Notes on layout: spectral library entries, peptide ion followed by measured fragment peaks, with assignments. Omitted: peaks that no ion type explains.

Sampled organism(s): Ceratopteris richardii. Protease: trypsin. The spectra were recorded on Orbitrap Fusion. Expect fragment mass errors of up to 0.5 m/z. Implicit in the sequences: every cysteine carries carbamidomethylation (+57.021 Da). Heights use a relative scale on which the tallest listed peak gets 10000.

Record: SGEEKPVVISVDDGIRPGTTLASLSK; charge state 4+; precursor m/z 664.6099
BEGIN PEAKS
470.26 / 1124 "b9++"
513.80 / 956 "b10++"
565.72 / 1103 "y11++"
573.21 / 918 "y17+++"
610.94 / 2607 "y18+++"
650.99 / 1665 "y13++"
708.49 / 2585 "y14++"
727.38 / 345 "b7+"
766.02 / 10000 "y15++"
815.32 / 1086 "y16++"
826.41 / 2408 "b8+"
827.32 / 856 "b8+ iso1"
859.15 / 4160 "y17++"
915.78 / 1045 "y18++"
939.49 / 1090 "b9+"
1026.57 / 381 "b10+"
END PEAKS
Estimated confidence: 99%

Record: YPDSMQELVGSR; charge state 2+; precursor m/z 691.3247
BEGIN PEAKS
261.20 / 508 "b2+"
319.21 / 2101 "y3+"
376.18 / 572 "b3+"
418.25 / 1974 "y4+"
419.27 / 357 "y4+ iso1"
463.16 / 298 "b4+"
531.32 / 1761 "y5+"
532.36 / 585 "y5+ iso1"
594.18 / 563 "b5+"
600.93 / 1448 "y11-H2O++"
609.93 / 10000 "y11++"
660.33 / 2115 "y6+"
661.48 / 933 "y6+ iso1"
682.53 / 4419 "precursor-H2O++"
722.22 / 417 "b6+"
723.17 / 255 "b6+ iso1"
771.42 / 329 "y7-NH3+"
788.41 / 2820 "y7+"
789.42 / 929 "y7+ iso1"
833.32 / 258 "b7-H2O+"
851.27 / 690 "b7+"
852.32 / 231 "b7+ iso1"
919.51 / 1387 "y8+"
920.47 / 538 "y8+ iso1"
964.38 / 678 "b8+"
1006.48 / 2267 "y9+"
1007.44 / 1189 "y9+ iso1"
1045.47 / 311 "b9-H2O+"
1063.48 / 1190 "b9+"
1064.42 / 560 "b9+ iso1"
1121.51 / 3679 "y10+"
1122.44 / 1638 "y10+ iso1"
1218.61 / 443 "y11+"
END PEAKS
Estimated confidence: 99%

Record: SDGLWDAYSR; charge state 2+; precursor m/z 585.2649
BEGIN PEAKS
203.01 / 405 "b2+"
260.00 / 1184 "b3+"
262.15 / 703 "y2+"
345.14 / 1871 "a4+"
355.09 / 601 "b4-H2O+"
373.16 / 1821 "b4+"
374.16 / 286 "b4+ iso1"
425.20 / 1375 "y3+"
426.28 / 193 "y3+ iso1"
496.25 / 1273 "y4+"
497.22 / 426 "y4+ iso1"
541.23 / 1030 "b5-H2O+"
542.15 / 458 "b5-H2O+ iso1"
559.23 / 2578 "b5+"
560.24 / 546 "b5+ iso1"
576.00 / 3481 "precursor-H2O++"
611.22 / 5020 "y5+"
612.28 / 1125 "y5+ iso1"
674.16 / 681 "b6+"
675.17 / 226 "b6+ iso1"
745.27 / 660 "b7+"
797.28 / 10000 "y6+"
798.27 / 3809 "y6+ iso1"
890.24 / 364 "b8-H2O+"
908.29 / 783 "b8+"
909.38 / 357 "b8+ iso1"
967.50 / 1556 "y8+"
968.50 / 427 "y8+ iso1"
995.42 / 285 "b9+"
END PEAKS
Estimated confidence: 99%

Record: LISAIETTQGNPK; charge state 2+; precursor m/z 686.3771
BEGIN PEAKS
227.08 / 2706 "b2+"
244.09 / 1667 "y2+"
296.07 / 1572 "b3-H2O+"
385.07 / 2329 "b4+"
415.15 / 2386 "y4+"
498.36 / 6485 "b5+"
543.25 / 2703 "y5+"
626.30 / 1444 "y6-H2O+"
627.16 / 3275 "b6+"
644.29 / 4794 "y6+"
728.06 / 2406 "b7+ or y7-NH3+"
745.15 / 5416 "y7+"
746.20 / 3368 "y7+ iso1"
874.15 / 10000 "y8+"
875.24 / 2334 "y8+ iso1"
957.27 / 3103 "b9+"
987.33 / 2706 "y9+"
996.36 / 7569 "b10-H2O+"
1014.31 / 3462 "b10+"
1128.28 / 6412 "b11+"
1129.30 / 2685 "b11+ iso1"
1145.28 / 7601 "y11+"
1146.36 / 3055 "y11+ iso1"
END PEAKS
Estimated confidence: 99%